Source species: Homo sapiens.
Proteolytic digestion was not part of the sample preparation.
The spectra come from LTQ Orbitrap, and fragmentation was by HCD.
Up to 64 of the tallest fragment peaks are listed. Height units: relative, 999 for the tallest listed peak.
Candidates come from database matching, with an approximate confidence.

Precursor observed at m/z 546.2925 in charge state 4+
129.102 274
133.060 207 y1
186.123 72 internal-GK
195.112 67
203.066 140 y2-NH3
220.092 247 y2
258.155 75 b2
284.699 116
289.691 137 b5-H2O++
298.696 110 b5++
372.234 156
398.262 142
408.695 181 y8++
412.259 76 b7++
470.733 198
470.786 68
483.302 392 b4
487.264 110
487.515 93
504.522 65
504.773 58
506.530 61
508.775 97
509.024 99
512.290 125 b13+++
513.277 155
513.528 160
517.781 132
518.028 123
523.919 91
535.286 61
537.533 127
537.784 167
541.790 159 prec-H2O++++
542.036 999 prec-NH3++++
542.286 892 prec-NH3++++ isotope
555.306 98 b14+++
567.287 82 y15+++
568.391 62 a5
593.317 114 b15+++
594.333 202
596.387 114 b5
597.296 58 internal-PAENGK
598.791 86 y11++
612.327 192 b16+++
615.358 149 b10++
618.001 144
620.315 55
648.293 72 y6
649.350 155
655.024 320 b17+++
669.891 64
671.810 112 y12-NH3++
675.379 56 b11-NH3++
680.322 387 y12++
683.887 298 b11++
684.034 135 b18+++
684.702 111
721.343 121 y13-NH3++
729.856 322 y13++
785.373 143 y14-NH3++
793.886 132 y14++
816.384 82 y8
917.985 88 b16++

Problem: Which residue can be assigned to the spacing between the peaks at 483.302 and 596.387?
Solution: The residue mass of leucine or isoleucine (L/I) is 113.084, which matches the gap of 113.085.

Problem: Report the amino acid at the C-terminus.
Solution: N, asparagine.

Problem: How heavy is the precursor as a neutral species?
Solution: With 1.00728 as the proton mass, (m/z − 1.00728) × 4 = 2181.141 Da.

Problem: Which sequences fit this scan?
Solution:
  RTPKIQVYSRHPAENGKSN (confidence 99%)

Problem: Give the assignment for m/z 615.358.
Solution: m/z 615.358 corresponds to b10++, i.e. the first 10 residues (RTPKIQVYSR), charge 2+.

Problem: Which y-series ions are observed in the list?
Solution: y1, y2, y6, y8, y11, y12, y13, y14 and y15.

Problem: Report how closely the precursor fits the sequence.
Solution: Theoretical m/z = 546.2924, thus error = +0.3 ppm.

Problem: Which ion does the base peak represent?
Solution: m/z 542.036: prec-NH3++++, the whole peptide after loss of ammonia.